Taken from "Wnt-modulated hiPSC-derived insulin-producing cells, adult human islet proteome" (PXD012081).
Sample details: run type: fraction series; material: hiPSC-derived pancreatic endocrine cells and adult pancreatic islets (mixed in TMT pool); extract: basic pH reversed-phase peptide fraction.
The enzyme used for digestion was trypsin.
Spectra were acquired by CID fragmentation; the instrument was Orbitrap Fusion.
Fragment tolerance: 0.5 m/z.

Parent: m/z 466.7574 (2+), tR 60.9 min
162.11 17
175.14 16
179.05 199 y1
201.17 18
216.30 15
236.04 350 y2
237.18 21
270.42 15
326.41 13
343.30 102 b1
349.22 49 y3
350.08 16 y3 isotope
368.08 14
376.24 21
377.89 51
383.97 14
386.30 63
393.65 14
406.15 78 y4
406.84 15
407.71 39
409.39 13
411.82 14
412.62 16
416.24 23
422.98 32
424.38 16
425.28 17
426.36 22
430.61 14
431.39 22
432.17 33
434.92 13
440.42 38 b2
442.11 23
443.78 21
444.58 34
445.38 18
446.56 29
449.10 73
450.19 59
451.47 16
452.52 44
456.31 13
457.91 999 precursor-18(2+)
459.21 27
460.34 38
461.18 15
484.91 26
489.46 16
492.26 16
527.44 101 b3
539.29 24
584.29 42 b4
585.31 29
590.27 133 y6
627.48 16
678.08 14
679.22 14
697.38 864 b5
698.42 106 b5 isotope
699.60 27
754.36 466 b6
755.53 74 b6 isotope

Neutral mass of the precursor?
The value is 931.500 Da, the product of (m/z − 1.00728) and 2.

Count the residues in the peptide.
7 amino acid residues.

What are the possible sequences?
(+229.16)-LPSGLGC(+57.02)
Est. probability: 99%